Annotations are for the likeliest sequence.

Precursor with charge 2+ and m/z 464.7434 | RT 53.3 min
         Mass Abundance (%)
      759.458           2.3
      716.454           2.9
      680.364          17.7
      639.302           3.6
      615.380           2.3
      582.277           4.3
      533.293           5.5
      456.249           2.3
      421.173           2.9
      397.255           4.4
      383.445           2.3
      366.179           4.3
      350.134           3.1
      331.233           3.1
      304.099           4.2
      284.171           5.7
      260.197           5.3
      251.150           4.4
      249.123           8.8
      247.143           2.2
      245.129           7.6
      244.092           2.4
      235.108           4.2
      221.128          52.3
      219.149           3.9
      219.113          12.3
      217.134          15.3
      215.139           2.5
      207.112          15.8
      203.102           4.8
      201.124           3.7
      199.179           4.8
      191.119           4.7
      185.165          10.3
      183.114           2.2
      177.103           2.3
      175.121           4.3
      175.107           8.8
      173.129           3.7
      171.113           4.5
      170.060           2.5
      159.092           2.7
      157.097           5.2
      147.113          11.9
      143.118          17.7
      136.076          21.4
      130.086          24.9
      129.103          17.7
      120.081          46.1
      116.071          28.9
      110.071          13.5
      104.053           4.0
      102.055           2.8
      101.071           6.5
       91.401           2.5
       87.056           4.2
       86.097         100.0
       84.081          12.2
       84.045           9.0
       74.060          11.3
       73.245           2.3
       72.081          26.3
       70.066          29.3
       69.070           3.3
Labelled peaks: {"y1+": 147.113, "y2+": 260.197, "y3+": 331.233, "y5+": 533.293, "y6+": 680.364, "b2+": 249.123, "y1-H2O+": 129.103, "y1-NH3+": 130.086, "a1+": 74.060, "a2+": 221.128, "int. FS-CO": 207.112, "int. FS": 235.108, "int. FSD": 350.134, "int. FSDA": 421.173, "imm. K-NH3": 84.081, "imm. L/I": 86.097, "imm. F": 120.081}
Top hit: TFFSDALK
Certainty: 0.99
Formula: C44H65N9O13
Calculated mass: 927.4702 Da
Intensity explained: 51%
Backbone bonds with an ion: 5 of 7
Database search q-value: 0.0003
Residues the ladder does not order: T1-F2, S4-D5

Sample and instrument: The sample originates from Maribacter sp. MAR_2009_72. Conditions of this sample: strain: MAR_2009_72 (DSM 29384); material: cells; medium: HaHa_100V with 0.3 g/L casamino acids; treatment: galactose; dose: 2 g/L; time: harvest at OD600 0.25. The enzyme used for digestion was trypsin. Instrument: Q Exactive HF; fragmentation: HCD.